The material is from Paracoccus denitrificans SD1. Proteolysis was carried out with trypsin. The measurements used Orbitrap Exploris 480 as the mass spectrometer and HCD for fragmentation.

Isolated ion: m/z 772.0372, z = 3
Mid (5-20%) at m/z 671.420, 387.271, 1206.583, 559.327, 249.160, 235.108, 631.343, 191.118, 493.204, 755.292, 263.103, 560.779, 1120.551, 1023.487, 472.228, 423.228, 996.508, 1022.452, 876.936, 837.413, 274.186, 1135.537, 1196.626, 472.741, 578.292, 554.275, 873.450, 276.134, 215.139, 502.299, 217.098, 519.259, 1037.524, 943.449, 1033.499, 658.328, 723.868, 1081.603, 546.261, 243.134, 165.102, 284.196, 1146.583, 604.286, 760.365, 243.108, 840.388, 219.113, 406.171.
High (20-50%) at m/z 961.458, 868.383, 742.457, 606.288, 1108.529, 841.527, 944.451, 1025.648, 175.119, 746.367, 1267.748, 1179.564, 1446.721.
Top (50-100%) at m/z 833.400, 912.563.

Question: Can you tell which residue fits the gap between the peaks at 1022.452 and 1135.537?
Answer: Gap of 113.085 observed, consistent with residue mass 113.084 for leucine or isoleucine (L/I).

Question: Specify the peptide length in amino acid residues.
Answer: It contains 20 residues.

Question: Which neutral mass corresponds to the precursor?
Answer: Evaluating 3 × (m/z − 1.00728) gives 2313.090 Da.

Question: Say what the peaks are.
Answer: {"y1": 175.119, "int AF-CO": 191.118, "int AF": 219.113, "a2": 235.108, "b2": 263.103, "y2": 274.186, "int FQ": 276.134, "y3": 387.271, "y8-H2O^2": 472.228, "int PEEH": 493.204, "y4": 502.299, "int PEEHI": 606.288, "y5": 631.343, "y13^2": 723.868, "y6": 746.367, "b6": 755.292, "y7": 833.400, "a7": 840.388, "b7": 868.383, "y8-H2O": 943.449, "y8": 961.458, "b9": 1022.452, "y9": 1108.529, "b10": 1135.537, "y10": 1179.564, "b11": 1206.583, "y13": 1446.721}

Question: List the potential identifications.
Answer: FDPEEHIPGIAFQSDEDLVR (99%)
Probably co-isolated: LYGGQLAVAGNIIVR (2+, m/z 772.45): b5 519.259, y6 671.420, y7 742.457, y8 841.527, y9 912.563, y10 1025.648, y13 1267.748